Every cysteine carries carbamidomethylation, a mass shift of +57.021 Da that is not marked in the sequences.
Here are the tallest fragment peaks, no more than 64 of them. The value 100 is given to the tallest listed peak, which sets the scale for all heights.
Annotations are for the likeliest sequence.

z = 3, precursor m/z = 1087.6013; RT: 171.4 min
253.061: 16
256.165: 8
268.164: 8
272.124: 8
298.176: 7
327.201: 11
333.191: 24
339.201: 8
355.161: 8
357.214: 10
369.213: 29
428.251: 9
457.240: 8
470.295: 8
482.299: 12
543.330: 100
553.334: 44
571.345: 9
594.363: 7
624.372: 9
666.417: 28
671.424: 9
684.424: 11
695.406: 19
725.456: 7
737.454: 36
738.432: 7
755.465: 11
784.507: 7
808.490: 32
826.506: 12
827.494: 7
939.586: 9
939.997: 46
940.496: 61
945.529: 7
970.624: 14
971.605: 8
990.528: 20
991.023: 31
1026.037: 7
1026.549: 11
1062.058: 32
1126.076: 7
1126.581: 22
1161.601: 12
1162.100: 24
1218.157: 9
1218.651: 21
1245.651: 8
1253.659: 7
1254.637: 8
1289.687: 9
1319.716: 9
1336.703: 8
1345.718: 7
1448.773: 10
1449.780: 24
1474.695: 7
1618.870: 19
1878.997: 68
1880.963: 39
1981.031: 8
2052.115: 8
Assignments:
- y2, 333.191
- y4, 543.330
- y5, 671.424
- y6, 784.507
- y8, 970.624
- y11, 1319.716
- y12, 1448.773
- y14, 1618.870
- y16, 1878.997
- y16 2+, 939.997
- y17 2+, 990.528
- y18 2+, 1026.037
- y20 2+, 1126.076
- y21 2+, 1161.601
- y22 2+, 1218.157
- y23 2+, 1253.659
- y25 2+, 1345.718
- b6, 571.345
- b7, 684.424
- b8, 755.465
- b9, 826.506
- b10, 939.586
- y25-H2O 2+, 1336.703
- b3-H2O, 298.176
- b4-H2O, 369.213
- b5-H2O, 482.299
- b6-H2O, 553.334
- b7-H2O, 666.417
- b8-H2O, 737.454
- b9-H2O, 808.490
- internal ALA, 256.165
- internal AEA, 272.124
- internal ALAA, 327.201
- internal TALA, 357.214
- y16 2+ iso1, 940.496
- y17 2+ iso1, 991.023
- y21 2+ iso1, 1162.100
- y22 2+ iso1, 1218.651
Proposed peptide: TITALALAALAEAATPYGIESFDSVLKPLWK
Probability: 99%
Modifications: none
Formula: C153H242N34O44
Theoretical neutral mass: 3259.7744 Da
Mass error: +2.3 ppm
Bond coverage: 17 of 30
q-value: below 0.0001
Taxon: Nematostella vectensis
Order taken from the database: T1-A6, E12-A13, P16-Y17, G18-I19, S21-D23, S24-V25, P28-L29, W30-K31

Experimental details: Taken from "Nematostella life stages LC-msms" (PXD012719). Sample source (organism): Nematostella vectensis. Enzyme used for proteolysis: trypsin. Instrument: Q Exactive (fragmentation by HCD).